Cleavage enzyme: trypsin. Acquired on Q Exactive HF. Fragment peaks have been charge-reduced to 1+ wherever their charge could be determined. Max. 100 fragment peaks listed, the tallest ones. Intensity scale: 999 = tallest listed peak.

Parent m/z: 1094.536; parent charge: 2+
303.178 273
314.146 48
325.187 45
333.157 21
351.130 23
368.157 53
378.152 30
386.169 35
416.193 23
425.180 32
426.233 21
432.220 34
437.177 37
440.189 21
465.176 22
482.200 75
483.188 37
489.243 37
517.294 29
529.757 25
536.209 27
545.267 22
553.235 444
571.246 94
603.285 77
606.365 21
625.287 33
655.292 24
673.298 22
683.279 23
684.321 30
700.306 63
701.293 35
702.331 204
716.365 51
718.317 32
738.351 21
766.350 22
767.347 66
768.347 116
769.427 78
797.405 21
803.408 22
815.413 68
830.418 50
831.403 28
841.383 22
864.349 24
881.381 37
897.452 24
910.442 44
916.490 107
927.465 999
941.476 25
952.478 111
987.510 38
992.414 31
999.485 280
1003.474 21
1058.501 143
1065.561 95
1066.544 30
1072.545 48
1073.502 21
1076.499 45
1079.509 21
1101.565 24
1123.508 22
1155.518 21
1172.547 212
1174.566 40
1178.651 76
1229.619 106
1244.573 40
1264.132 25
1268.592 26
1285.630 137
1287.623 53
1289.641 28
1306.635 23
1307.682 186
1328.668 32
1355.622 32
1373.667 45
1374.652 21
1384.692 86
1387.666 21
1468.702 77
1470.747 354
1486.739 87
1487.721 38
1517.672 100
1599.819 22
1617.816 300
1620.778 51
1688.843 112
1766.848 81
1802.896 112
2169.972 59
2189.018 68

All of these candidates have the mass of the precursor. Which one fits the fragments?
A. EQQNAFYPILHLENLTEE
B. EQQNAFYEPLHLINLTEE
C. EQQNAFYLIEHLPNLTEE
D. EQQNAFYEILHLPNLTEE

Answer: D
b and y ion matches: 10 for A, 11 for B, 15 for C and 18 for D.

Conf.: 99%
Fragment matches: internal QNA at 314.146 | internal LPN at 325.187 | internal NAF at 333.157 | b3-H2O+ at 368.157 | y3+ at 378.152 | b3+ at 386.169 | internal PNLT at 426.233 | b4-H2O+ at 482.200 | b4-NH3+ at 483.188 | b5-H2O+ at 553.235 | b5+ at 571.246 | y6-H2O+ at 684.321 | b6-H2O+ at 700.306 | b6-NH3+ at 701.293 | y6+ at 702.331 | b6+ at 718.317 | y7-H2O+ at 797.405 | y7+ at 815.413 | b7-NH3+ at 864.349 | b7+ at 881.381 | b15-NH3++ at 897.452 | y8+ at 952.478 | b8-H2O+ at 992.414 | y9+ at 1065.561 | b9+ at 1123.508 | y10+ at 1178.651 | y11+ at 1307.682 | b11-H2O+ at 1355.622 | b11+ at 1373.667 | y12+ at 1470.747 | b12+ at 1486.739 | y13-H2O+ at 1599.819 | y13+ at 1617.816 | y14+ at 1688.843 | y15+ at 1802.896